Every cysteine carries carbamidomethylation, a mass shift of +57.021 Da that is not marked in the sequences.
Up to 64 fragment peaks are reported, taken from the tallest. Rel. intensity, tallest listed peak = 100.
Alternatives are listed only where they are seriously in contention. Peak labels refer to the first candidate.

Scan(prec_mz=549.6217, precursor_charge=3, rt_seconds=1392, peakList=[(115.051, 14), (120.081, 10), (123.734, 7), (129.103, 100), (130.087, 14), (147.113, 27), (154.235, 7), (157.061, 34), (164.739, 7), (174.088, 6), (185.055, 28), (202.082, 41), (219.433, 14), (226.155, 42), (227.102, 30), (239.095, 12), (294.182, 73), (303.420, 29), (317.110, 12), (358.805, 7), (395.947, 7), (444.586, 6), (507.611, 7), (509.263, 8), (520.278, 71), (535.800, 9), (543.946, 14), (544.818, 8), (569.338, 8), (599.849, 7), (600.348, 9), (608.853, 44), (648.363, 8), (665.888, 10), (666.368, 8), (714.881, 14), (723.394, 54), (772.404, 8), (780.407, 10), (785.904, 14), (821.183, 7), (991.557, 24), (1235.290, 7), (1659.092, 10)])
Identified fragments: {"147.113": "y1", "294.182": "y2", "520.278": "y4", "648.363": "y5", "991.557": "y8", "608.853": "y10(2+)", "723.394": "y12(2+)", "780.407": "y13(2+)", "202.082": "b2", "317.110": "b3", "129.103": "y1-18", "130.087": "y1-17", "599.849": "y10-18(2+)", "600.348": "y10-17(2+)", "714.881": "y12-17(2+)", "185.055": "b2-17", "174.088": "a2", "543.946": "precursor-17(3+)", "226.155": "internal PK", "227.102": "internal PE", "569.338": "internal PKSQK", "120.081": "F immonium"}
Candidate sequences: {"SNDNPKSQKKPEFK": 0.99}
Formula: C71H115N21O24
Calculated monoisotopic mass: 1645.8424 Da
Precursor mass error: +0.5 ppm
Share of listed intensity explained: 73%
Bonds covered: 9 of 13
Protein's organism: Drosophila virilis
Observed mass: 1645.843 Da
Stretches of unproven order: P5-K6, S7-K9, P11-E12

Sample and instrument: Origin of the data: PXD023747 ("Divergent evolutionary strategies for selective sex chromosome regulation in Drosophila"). Taxonomy: Drosophila virilis. Sample details: treatment: FLAG-only control pull-down; extract: anti-FLAG affinity purification, on-bead tryptic digest. Protease: trypsin. The peptide ions were fragmented by HCD; the mass spectrometer was Q Exactive HF.